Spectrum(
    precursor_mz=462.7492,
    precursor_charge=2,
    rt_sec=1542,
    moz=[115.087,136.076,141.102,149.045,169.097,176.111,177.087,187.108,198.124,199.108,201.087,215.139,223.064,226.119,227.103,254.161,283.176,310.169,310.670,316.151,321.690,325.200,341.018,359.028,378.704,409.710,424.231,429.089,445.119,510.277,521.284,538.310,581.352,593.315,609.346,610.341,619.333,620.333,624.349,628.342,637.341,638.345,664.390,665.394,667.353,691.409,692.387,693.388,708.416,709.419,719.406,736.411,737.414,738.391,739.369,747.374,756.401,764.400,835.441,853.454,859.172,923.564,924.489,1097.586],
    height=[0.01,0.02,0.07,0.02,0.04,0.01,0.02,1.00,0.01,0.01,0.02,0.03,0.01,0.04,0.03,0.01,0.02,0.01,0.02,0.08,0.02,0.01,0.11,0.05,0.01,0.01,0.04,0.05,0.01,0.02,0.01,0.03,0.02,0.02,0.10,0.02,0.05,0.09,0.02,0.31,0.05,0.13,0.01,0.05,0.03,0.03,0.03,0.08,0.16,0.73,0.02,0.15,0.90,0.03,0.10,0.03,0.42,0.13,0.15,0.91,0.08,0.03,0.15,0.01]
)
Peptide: APQGRVPEA (99%)
Modified residues: none
Elemental formula: C39H65N13O13
Theoretical neutral mass: 923.4825 Da
Precursor mass error: +1.5 ppm
Share of listed intensity explained: 36%
Cleavages seen: 6 of 8
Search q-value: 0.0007
Order taken from the database: G4-R5, P7-E8
Fragment matches:
  316.151 y(3)
  628.342 y(6)
  756.401 y(7)
  378.704 y(7)++
  853.454 y(8)
  169.097 b(2)
  510.277 b(5)
  609.346 b(6)
  835.441 b(8)
  201.087 y(2)-H2O
  738.391 y(7)-H2O
  739.369 y(7)-NH3
  409.710 b(8)-NH3++
  141.102 a(2)
  581.352 a(6)
  924.489 precursor
  538.310 internal-PQGRV

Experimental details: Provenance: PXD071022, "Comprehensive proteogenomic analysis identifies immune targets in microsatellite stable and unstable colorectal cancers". The biological material was derived from Homo sapiens. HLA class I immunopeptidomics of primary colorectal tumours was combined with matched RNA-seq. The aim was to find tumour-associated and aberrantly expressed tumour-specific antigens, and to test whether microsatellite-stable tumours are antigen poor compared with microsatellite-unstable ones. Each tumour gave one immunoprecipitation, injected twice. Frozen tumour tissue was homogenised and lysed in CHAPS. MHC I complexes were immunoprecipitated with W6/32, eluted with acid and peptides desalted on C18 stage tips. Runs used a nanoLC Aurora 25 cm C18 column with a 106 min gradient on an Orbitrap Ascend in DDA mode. The sample: material: primary tumor tissue (large intestine); clinical group: mucinous adenocarcinoma; extract: HLA class I peptides (W6/32 immunoprecipitation). Which protease was used? None; the peptides were measured undigested. Spectra from Orbitrap Ascend.